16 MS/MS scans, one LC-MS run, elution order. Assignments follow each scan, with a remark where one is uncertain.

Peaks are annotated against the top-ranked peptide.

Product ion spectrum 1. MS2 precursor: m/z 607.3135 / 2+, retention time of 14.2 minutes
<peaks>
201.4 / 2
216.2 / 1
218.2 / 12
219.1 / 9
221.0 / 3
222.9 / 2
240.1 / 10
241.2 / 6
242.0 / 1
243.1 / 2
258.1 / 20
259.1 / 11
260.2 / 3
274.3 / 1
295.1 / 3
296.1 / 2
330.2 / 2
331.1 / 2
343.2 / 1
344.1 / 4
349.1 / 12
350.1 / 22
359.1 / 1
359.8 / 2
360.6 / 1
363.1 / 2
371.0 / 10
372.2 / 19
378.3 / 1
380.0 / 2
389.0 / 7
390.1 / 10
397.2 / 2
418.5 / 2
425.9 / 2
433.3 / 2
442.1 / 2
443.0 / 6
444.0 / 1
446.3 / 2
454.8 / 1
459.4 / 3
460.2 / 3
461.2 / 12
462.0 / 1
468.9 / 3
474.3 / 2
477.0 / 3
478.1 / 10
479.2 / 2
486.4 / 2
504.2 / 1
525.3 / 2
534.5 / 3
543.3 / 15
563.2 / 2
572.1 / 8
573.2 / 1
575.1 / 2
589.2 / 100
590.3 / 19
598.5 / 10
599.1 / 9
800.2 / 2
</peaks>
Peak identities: 397.2 [y3] | 543.3 [y10^2+] | 598.5 [parent-H2O^2+] | 599.1 [parent-NH3^2+]
Proposed peptide: QNHSAAAHHIK - low, 60%; alternatively none of these - low, 40%

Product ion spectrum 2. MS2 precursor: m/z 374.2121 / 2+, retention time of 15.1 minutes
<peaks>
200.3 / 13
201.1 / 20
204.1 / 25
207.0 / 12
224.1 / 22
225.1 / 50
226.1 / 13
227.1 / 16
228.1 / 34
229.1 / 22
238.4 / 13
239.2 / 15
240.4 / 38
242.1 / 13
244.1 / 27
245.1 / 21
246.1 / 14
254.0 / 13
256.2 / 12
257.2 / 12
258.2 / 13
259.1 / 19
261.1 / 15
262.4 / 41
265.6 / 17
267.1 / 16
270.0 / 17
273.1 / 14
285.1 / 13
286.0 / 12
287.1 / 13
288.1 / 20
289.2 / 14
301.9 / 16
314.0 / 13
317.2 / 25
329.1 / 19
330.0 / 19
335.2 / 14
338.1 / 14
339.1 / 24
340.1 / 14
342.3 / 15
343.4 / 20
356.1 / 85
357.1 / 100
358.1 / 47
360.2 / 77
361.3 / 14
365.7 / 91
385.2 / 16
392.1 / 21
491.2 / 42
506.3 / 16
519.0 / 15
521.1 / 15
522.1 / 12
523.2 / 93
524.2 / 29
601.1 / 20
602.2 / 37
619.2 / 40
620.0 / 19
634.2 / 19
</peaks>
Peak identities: 204.1 [y2] | 335.2 [y3] | 392.1 [y4] | 491.2 [y5] | 619.2 [y6] | 257.2 [b2] | 356.1 [b3] | 239.2 [b2-H2O] | 338.1 [b3-H2O] | 339.1 [b3-NH3]
Proposed peptide: KQVGMGK - moderate, 80%; alternatively none of these - very low, 20%

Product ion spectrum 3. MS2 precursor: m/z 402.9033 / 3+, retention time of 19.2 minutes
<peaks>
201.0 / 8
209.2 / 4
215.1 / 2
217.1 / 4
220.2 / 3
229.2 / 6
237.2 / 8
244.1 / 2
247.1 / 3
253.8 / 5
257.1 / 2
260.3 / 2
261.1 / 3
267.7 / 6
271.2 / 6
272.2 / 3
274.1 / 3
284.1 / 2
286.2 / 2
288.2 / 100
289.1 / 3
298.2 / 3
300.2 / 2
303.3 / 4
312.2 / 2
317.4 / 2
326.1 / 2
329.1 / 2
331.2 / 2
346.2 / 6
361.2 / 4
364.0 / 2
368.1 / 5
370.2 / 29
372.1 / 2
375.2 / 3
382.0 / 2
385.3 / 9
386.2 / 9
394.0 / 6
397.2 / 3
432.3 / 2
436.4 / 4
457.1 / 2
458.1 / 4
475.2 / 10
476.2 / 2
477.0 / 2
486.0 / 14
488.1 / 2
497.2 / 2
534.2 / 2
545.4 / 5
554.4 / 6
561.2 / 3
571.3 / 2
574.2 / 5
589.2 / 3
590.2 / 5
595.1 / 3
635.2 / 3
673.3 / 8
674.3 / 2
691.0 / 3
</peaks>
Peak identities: none
Proposed peptide: not identified

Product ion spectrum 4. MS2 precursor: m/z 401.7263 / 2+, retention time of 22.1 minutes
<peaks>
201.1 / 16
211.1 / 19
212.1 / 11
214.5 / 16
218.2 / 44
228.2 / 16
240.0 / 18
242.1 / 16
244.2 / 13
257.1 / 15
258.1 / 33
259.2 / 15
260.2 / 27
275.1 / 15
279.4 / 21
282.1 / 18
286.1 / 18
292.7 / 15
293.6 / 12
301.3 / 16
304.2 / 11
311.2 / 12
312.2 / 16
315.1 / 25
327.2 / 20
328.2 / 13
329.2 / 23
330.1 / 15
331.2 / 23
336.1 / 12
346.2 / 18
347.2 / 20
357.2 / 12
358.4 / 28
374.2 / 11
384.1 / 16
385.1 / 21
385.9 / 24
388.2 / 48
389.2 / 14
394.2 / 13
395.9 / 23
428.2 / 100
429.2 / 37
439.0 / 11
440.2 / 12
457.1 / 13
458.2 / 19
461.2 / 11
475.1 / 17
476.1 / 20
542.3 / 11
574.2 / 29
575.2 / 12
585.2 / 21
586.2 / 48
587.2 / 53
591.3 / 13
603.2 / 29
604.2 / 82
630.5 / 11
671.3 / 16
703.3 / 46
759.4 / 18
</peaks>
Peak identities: none
Proposed peptide: no peptide assigned

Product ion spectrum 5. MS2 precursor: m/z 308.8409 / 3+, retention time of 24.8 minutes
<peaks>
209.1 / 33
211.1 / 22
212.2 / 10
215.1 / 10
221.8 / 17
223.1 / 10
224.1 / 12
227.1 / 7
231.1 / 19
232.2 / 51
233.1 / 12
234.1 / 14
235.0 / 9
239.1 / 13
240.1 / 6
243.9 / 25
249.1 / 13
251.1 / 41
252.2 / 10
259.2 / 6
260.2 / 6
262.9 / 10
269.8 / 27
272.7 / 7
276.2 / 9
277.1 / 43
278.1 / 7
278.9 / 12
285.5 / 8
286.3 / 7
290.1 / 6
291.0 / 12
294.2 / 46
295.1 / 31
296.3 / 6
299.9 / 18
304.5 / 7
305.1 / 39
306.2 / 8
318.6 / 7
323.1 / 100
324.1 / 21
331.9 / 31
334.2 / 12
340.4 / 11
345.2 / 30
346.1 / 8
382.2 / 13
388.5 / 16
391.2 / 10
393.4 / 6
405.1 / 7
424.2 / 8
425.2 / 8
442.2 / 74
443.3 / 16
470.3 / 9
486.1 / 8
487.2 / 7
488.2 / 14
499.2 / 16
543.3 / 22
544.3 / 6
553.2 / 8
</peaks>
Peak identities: 232.2 [y2] | 345.2 [y3] | 442.2 [y4] | 543.3 [y5] | 382.2 [b3] | 227.1 [b2-H2O] | 443.3 [y4 13C] | 544.3 [y5 13C]
Proposed peptide: MLHTPIGR - moderate, 70%; alternatively none of these - very low, 30%

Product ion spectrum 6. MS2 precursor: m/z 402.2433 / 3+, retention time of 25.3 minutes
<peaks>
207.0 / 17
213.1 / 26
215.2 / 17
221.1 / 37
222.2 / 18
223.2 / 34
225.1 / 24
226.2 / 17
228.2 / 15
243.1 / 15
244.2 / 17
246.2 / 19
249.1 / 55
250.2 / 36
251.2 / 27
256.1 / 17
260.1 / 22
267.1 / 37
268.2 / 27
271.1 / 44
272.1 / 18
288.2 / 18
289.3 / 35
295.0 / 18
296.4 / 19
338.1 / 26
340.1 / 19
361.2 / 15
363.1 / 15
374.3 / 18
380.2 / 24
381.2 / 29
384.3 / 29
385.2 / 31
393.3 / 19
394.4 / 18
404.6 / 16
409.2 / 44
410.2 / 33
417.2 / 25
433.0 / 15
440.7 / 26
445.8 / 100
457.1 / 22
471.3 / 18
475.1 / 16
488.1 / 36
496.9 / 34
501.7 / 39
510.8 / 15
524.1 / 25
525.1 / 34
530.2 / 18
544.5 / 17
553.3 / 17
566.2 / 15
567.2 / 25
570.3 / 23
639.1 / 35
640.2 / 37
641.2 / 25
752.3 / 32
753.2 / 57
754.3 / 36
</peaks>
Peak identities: none
Proposed peptide: no confident match

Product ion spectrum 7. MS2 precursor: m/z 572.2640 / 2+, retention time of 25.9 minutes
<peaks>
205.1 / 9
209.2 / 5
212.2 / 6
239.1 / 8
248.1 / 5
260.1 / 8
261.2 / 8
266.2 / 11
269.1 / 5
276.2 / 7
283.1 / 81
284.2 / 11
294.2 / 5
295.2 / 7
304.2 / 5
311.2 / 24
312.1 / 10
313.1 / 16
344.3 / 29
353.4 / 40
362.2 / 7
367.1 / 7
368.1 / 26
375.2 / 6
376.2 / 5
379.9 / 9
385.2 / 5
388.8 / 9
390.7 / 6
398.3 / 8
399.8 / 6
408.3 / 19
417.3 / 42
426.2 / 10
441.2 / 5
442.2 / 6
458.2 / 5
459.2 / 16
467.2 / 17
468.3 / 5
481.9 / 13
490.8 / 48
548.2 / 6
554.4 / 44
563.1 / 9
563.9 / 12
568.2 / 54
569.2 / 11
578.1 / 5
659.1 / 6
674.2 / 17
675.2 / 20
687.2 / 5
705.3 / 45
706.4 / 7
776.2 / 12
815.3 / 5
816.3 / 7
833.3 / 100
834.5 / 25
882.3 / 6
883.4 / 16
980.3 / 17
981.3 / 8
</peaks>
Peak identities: none
Proposed peptide: not identified

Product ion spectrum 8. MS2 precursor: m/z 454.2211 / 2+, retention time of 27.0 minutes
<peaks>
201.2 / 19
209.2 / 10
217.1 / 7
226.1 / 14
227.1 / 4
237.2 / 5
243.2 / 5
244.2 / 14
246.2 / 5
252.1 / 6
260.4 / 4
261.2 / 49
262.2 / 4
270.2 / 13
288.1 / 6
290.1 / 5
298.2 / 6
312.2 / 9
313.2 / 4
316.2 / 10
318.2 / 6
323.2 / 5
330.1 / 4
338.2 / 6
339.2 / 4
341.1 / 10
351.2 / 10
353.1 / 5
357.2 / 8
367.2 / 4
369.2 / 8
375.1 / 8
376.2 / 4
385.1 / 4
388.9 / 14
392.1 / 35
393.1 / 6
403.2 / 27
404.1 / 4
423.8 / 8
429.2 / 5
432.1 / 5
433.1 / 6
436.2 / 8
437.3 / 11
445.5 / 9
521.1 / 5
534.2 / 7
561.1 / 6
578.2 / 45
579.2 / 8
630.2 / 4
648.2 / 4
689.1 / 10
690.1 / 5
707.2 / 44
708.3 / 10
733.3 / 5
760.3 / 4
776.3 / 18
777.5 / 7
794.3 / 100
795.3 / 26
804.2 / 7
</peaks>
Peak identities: 261.2 [y2] | 392.1 [y3] | 578.2 [y4] | 707.2 [y5] | 794.3 [y6] | 201.2 [b2] | 330.1 [b3] | 243.2 [y2-H2O] | 244.2 [y2-NH3] | 375.1 [y3-NH3] | 776.3 [y6-H2O] | 312.2 [b3-H2O] | 733.3 [a6] | 445.5 [parent-H2O^2+] | 393.1 [y3 13C] | 579.2 [y4 13C] | 708.3 [y5 13C] | 777.5 [y6-H2O 13C] | 795.3 [y6 13C]
Proposed peptide: LSEWMNK - high, 95%

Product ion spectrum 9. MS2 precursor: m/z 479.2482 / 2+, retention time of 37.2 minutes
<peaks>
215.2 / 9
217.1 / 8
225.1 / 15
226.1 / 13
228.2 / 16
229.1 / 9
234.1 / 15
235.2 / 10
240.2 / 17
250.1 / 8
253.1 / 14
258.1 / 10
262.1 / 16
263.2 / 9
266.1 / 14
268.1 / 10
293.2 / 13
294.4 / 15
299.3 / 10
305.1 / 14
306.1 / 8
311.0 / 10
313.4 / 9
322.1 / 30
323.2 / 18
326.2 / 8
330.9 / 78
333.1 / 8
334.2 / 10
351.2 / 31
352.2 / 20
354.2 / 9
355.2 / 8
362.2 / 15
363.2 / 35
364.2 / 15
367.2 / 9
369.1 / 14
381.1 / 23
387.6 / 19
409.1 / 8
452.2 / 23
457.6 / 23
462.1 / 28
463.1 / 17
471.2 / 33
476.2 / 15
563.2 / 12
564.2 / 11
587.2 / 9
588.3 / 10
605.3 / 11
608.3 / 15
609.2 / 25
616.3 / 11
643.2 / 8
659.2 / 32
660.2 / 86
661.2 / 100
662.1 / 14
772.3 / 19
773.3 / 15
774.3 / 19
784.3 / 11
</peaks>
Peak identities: none
Proposed peptide: unknown

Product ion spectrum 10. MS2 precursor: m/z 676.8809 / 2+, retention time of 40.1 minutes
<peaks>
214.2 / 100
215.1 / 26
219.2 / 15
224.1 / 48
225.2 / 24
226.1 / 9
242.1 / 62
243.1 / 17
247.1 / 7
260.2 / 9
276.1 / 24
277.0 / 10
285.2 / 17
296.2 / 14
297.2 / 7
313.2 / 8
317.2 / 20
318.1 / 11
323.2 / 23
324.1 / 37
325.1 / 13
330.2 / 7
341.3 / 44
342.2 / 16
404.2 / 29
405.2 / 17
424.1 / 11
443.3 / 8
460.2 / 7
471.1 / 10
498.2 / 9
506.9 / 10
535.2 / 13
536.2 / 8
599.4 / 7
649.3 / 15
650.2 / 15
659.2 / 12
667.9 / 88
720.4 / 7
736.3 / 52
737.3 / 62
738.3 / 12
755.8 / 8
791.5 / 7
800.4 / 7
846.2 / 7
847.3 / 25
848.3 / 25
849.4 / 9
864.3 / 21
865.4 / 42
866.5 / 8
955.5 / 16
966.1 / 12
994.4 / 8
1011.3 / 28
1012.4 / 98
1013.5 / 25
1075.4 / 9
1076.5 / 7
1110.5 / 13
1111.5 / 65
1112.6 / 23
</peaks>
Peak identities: none
Proposed peptide: none found

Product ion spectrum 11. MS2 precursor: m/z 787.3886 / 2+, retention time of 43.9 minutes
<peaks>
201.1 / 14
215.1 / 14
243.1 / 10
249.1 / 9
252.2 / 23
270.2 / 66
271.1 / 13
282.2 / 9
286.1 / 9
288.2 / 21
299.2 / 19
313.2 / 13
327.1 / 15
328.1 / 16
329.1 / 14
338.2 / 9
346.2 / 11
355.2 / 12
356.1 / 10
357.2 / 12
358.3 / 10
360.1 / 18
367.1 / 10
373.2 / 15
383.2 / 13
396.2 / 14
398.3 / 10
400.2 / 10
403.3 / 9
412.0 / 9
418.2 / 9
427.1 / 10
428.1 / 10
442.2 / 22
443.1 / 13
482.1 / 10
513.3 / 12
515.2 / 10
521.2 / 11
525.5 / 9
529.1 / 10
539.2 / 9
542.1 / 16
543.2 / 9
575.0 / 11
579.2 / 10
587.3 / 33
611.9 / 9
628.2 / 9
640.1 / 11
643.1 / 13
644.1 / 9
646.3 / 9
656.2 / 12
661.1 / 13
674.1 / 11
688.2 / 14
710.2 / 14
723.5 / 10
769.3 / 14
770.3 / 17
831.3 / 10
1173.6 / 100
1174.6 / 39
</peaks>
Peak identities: none
Proposed peptide: unknown

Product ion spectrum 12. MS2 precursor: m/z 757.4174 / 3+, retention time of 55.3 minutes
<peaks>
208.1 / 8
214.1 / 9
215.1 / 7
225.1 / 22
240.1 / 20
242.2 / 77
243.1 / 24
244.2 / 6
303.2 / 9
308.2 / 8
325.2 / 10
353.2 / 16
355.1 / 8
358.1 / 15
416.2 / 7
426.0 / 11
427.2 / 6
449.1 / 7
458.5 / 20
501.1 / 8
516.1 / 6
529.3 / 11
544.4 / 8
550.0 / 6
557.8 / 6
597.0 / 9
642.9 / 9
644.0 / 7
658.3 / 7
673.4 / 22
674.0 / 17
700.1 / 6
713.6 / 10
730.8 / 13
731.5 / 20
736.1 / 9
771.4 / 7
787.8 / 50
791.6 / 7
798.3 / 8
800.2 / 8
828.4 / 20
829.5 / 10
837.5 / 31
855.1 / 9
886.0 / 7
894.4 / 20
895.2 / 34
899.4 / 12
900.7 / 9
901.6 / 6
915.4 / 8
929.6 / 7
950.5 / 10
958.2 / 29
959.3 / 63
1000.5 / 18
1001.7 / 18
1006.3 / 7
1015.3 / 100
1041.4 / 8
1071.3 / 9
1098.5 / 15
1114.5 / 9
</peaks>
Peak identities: none
Proposed peptide: not identified

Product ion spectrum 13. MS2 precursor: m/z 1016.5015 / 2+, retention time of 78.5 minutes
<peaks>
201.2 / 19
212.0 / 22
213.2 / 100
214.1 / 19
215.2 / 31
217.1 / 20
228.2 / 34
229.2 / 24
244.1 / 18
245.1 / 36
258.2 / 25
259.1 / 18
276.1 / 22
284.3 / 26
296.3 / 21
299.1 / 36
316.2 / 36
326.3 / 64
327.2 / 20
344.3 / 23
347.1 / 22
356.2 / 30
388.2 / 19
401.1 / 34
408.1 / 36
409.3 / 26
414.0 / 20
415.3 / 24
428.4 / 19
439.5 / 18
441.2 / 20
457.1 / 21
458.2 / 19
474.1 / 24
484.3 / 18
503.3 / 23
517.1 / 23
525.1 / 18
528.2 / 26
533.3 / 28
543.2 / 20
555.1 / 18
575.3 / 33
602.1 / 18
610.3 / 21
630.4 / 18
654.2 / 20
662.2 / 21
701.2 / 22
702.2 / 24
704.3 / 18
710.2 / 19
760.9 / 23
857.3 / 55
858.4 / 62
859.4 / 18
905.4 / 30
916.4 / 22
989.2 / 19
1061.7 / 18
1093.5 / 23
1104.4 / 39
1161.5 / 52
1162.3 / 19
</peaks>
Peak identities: none
Proposed peptide: no peptide assigned

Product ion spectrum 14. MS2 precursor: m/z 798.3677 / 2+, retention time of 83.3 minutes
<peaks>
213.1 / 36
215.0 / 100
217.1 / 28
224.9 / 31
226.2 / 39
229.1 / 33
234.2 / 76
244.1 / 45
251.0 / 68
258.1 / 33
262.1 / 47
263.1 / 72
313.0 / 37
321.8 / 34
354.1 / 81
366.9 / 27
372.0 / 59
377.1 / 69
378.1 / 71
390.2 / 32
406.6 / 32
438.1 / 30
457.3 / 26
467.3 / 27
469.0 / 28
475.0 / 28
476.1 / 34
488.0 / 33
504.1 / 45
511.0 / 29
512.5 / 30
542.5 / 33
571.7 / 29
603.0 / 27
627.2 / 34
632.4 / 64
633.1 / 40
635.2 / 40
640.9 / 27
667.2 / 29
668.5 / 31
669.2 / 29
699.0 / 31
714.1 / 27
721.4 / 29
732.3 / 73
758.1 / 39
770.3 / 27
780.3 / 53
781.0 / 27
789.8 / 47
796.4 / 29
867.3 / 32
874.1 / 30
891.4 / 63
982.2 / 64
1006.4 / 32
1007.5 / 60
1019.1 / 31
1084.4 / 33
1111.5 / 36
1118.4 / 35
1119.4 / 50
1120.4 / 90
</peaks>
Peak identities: none
Proposed peptide: unknown

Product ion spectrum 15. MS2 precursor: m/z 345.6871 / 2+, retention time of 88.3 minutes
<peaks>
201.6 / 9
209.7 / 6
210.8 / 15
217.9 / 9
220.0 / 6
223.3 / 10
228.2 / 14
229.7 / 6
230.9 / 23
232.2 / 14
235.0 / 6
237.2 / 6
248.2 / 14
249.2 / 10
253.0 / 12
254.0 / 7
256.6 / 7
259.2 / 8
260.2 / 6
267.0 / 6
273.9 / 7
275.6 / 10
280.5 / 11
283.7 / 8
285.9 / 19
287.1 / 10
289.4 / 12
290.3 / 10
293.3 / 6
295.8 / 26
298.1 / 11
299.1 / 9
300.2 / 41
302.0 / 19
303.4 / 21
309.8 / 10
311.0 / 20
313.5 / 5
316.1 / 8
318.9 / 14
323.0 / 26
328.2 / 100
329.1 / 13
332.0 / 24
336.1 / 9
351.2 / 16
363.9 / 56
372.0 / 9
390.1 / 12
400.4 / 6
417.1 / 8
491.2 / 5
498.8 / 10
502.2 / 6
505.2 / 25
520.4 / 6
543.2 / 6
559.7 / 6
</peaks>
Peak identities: none
Proposed peptide: no confident match

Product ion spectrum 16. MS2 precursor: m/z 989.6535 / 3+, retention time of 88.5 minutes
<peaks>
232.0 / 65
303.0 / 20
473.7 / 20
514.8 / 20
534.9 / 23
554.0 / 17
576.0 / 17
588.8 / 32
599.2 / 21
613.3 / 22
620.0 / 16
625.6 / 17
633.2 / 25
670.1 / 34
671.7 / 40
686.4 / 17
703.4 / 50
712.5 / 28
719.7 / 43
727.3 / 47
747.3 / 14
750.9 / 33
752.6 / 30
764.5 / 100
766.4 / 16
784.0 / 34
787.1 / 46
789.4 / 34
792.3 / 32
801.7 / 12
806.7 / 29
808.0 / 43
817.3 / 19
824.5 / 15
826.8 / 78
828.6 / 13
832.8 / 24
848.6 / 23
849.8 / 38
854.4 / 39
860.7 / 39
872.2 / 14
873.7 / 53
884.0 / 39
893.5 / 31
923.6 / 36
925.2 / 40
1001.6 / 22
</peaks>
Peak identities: none
Proposed peptide: not identified

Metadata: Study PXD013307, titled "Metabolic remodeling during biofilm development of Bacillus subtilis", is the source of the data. Sample origin: Bacillus subtilis subsp. subtilis NCIB 3610 = ATCC 6051 = DSM 10. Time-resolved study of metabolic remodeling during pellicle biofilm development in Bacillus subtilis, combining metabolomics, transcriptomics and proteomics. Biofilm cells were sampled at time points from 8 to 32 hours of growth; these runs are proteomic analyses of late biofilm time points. Experimental condition: strain: NCIB 3610; material: pellicle biofilm cells; time: 28 h. Protein cleavage by trypsin. For these spectra the fragmentation method was HCD. Low-resolution MS/MS; allow 0.5 m/z on fragment masses.